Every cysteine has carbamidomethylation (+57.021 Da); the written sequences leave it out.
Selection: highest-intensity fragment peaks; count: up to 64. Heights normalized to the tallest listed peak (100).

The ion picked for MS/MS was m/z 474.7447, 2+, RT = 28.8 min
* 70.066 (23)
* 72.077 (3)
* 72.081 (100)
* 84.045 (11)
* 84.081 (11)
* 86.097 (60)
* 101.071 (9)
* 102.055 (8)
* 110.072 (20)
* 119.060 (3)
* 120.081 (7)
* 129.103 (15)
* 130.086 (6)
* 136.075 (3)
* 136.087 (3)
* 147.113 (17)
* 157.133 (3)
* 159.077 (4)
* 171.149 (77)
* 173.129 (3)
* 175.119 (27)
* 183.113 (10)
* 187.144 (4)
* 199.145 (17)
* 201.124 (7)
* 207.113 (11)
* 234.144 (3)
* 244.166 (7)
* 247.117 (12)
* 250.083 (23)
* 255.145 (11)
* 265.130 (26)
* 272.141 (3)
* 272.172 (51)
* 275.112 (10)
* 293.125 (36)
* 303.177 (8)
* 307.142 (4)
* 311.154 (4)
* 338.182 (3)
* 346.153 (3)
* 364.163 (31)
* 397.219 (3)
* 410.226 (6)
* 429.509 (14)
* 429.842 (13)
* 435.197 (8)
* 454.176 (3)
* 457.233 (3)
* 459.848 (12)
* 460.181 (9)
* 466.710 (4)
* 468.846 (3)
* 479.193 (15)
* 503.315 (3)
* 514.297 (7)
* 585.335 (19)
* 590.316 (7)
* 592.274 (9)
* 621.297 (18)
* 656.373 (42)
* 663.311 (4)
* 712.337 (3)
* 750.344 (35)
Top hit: VVSAIDGCK (prob. 0.99)
Mods: only the fixed ones; Formula: C39H69N11O14S; Bonds covered: 7 of 8; Species: Drosophila melanogaster; Measured neutral mass: 947.475 Da; Residues whose order the peaks leave open: none
What each peak is: y1 (147.113); y2 (307.142); y3 (364.163); y4 (479.193); y5 (592.274); y6 (663.311); y7 (750.344); b2 (199.145); b6 (585.335); y1-H2O (129.103); y1-NH3 (130.086); y3-H2O (346.153); a2 (171.149); SA internal (159.077); imm(V) (72.081); imm(K-NH3) (84.081); imm(L/I) (86.097)

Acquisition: Sample from Drosophila melanogaster. Sample details: material: flight muscle. Enzymatic digestion was performed using trypsin. Run on Q Exactive HF, fragmented with HCD.